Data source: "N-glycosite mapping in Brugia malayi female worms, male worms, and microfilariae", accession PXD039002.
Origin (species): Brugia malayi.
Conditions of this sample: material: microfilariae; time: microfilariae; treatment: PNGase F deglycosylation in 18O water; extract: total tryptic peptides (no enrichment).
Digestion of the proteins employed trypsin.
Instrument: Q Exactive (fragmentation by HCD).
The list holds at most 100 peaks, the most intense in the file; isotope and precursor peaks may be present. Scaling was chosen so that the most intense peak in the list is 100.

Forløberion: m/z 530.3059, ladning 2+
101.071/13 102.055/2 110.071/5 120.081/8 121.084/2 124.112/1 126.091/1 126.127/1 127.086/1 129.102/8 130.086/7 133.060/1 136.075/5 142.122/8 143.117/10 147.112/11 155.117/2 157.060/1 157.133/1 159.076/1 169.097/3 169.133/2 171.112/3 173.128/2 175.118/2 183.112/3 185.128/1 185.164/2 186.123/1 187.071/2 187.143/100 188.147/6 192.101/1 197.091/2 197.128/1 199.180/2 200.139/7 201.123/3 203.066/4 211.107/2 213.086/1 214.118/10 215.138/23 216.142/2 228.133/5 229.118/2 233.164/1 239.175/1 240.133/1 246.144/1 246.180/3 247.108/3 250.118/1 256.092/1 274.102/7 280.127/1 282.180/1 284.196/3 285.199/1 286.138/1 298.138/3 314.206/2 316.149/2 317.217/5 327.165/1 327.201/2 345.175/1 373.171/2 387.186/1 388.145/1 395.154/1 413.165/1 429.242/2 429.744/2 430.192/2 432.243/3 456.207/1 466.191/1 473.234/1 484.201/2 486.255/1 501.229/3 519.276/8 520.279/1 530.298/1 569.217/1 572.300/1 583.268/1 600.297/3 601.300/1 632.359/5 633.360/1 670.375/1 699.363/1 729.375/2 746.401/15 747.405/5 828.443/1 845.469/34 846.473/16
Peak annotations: 147.112 is y1; 246.180 is y2; 317.217 is y3; 432.243 is y4; 519.276 is y5; 632.359 is y6; 746.401 is y7; 845.469 is y8; 215.138 is b2; 314.206 is b3; 129.102 is y1-H2O; 130.086 is y1-NH3; 729.375 is y7-NH3; 828.443 is y8-NH3; 197.128 is b2-H2O; 187.143 is a2; 143.117 is internal AV-CO; 159.076 is internal DA-CO; 171.112 is internal AV; 173.128 is internal LS-CO; 183.112 is internal LS-H2O; 186.123 is internal VN-CO; 187.071 is internal DA; 200.139 is internal NL-CO; 201.123 is internal LS; 203.066 is internal SD; 214.118 is internal VN; 228.133 is internal NL; 256.092 is internal SDA-H2O; 274.102 is internal SDA; 286.138 is internal DAV; 298.138 is internal LSD-H2O; 316.149 is internal LSD; 327.201 is internal IVN; 373.171 is internal SDAV; 387.186 is internal LSDA; 430.192 is internal NLSD; 188.147 is a2 M+1; 216.142 is b2 M+1; 520.279 is y5 M+1; 633.360 is y6 M+1; 747.405 is y7 M+1; 846.473 is y8 M+1
Candidates, best first:
1. TIVNLSDAVK [secure]
Chemical formula: C46H82N12O16
Calculated mass: 1058.5972 Da
Mass error: +0.1 ppm
Backbone bonds with an ion: 8 of 9
Measured neutral mass: 1058.597 Da
Order taken from the database: T1-I2